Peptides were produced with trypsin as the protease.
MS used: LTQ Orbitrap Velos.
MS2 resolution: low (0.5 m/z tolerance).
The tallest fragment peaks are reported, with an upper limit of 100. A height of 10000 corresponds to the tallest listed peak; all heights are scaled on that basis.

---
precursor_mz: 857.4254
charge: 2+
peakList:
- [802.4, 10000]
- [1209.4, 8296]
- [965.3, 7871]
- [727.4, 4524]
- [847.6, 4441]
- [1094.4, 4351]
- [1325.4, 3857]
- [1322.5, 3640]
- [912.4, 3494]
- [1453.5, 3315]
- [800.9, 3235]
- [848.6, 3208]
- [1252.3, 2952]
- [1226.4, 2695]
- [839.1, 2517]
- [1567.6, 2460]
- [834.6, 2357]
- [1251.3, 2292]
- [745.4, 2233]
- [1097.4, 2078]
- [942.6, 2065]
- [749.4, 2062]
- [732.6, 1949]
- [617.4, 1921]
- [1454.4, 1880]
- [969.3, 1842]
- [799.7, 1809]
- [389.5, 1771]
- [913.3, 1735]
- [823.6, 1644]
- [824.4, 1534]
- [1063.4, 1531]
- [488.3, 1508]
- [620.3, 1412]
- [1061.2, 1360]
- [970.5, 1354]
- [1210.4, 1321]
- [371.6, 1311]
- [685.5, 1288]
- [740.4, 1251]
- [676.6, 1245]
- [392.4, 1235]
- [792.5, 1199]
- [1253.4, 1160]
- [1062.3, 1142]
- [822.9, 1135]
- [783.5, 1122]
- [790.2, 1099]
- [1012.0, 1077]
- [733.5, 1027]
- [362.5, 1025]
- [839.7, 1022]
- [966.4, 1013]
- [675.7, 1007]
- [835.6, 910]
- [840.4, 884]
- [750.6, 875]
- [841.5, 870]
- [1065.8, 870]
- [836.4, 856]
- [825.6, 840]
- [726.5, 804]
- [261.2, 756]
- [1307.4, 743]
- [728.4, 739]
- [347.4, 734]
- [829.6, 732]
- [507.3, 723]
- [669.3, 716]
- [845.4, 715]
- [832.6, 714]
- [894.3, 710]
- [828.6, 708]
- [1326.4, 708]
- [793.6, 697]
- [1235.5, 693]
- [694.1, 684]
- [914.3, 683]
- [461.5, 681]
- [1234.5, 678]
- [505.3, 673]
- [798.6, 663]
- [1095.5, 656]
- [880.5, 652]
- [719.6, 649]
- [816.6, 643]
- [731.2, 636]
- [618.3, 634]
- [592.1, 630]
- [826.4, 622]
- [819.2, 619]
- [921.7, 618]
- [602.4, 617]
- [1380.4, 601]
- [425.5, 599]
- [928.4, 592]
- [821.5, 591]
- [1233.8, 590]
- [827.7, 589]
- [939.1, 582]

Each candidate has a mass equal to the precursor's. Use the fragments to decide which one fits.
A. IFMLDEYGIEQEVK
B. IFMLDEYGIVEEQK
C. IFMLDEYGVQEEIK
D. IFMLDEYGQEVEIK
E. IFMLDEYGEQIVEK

Which one? D, IFMLDEYGQEVEIK. For the b and y ions, the match counts are 17 for A, 17 for B, 20 for C, 23 for D and 19 for E.

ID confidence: 99%
Ion assignments: 488.3 -> y4, 505.3 -> b4, 592.1 -> a5, 727.4 -> y12(2+), 731.2 -> b6-H2O, 745.4 -> y6, 800.9 -> y13(2+), 802.4 -> y7, 894.3 -> b7-H2O, 912.4 -> b7, 913.3 -> b7 isotope, 965.3 -> y8, 966.4 -> y8 isotope, 969.3 -> b8, 1094.4 -> y9, 1095.5 -> y9 isotope, 1097.4 -> b9, 1209.4 -> y10, 1210.4 -> y10 isotope, 1226.4 -> b10, 1307.4 -> b11-H2O, 1322.5 -> y11, 1325.4 -> b11, 1326.4 -> b11 isotope, 1453.5 -> y12, 1567.6 -> b13